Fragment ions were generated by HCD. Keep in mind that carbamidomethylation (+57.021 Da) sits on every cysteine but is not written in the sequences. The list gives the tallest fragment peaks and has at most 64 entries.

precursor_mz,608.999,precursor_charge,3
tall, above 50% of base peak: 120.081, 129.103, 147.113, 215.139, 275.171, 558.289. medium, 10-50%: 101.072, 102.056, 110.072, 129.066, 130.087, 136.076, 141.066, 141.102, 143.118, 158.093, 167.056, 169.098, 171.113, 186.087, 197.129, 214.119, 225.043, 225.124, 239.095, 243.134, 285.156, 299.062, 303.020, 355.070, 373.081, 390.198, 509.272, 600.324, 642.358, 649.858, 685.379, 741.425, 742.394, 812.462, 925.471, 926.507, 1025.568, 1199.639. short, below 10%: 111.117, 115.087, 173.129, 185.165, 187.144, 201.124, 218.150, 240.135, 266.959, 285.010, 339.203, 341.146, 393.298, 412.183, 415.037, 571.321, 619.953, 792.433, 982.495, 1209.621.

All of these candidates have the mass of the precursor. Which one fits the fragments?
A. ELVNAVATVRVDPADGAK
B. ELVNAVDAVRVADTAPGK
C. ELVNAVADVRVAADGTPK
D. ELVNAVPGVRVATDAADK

Select A (ELVNAVATVRVDPADGAK).

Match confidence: 99%
Peak identities:
102.056: a1
129.103: y1-H2O
130.087: y1-NH3
147.113: y1
201.124: y2-NH3
215.139: a2
218.150: y2
225.124: b2-H2O
243.134: b2
275.171: y3
285.156: VNA internal
341.146: PADG internal
390.198: y4
412.183: PADGA internal
509.272: b5-H2O
558.289: y6
600.324: y12++
649.858: y13++
685.379: y14++
742.394: y15++
1199.639: y12